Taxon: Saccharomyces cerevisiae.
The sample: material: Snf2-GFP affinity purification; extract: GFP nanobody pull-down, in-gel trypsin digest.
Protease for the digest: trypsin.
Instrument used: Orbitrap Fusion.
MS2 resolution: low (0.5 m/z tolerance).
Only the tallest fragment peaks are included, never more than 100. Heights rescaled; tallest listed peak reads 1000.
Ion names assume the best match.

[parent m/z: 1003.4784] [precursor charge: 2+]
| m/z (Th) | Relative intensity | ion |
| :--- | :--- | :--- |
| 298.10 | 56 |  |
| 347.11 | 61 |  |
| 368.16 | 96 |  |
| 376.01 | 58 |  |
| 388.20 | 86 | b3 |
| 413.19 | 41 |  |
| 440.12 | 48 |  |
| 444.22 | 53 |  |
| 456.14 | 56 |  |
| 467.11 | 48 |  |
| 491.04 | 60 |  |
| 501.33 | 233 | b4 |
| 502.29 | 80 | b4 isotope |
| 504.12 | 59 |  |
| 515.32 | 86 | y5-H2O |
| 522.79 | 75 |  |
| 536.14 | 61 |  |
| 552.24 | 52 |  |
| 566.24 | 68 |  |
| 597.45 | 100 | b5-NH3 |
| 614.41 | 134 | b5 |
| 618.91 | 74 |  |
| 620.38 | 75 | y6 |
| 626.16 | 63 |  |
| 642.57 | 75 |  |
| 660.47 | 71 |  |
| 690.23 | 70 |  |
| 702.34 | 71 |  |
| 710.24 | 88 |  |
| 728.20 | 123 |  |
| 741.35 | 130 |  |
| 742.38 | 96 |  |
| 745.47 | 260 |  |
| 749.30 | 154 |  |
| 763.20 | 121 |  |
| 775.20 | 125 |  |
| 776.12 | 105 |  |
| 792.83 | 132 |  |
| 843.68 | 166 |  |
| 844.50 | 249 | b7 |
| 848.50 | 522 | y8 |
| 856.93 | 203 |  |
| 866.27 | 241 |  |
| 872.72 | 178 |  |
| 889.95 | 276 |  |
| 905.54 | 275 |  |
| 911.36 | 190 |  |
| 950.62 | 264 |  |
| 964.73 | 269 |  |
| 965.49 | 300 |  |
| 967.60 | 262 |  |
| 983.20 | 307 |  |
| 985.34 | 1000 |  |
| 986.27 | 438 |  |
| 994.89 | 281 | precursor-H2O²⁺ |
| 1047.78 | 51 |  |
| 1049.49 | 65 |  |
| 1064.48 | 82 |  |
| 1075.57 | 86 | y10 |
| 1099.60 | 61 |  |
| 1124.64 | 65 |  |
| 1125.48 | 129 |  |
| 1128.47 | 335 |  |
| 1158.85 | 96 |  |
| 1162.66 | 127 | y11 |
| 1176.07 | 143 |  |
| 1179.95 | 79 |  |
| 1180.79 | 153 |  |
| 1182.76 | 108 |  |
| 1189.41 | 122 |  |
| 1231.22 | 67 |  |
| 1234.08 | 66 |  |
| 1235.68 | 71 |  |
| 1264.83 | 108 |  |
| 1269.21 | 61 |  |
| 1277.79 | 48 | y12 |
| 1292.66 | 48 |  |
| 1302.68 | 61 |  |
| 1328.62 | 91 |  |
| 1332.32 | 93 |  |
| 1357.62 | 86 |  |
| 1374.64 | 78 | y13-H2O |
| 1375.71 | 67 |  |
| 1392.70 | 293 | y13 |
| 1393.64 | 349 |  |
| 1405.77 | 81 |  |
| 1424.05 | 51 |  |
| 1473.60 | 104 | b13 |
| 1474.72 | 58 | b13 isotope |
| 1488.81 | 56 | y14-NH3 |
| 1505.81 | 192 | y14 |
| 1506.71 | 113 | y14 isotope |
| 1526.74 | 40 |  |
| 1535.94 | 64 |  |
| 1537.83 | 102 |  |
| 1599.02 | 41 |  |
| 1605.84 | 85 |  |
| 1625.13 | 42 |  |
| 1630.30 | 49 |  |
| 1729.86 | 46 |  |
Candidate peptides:
- C(cam)LNLIS(fo)DSNINNSSVAEK | 90%
Chemical formula: C81H136N24O33S
Share of listed intensity explained: 23%
From protein: SWI/SNF complex subunit SWI3 (SWI3, P32591)
Residues: 743-760
Protein's organism: Saccharomyces cerevisiae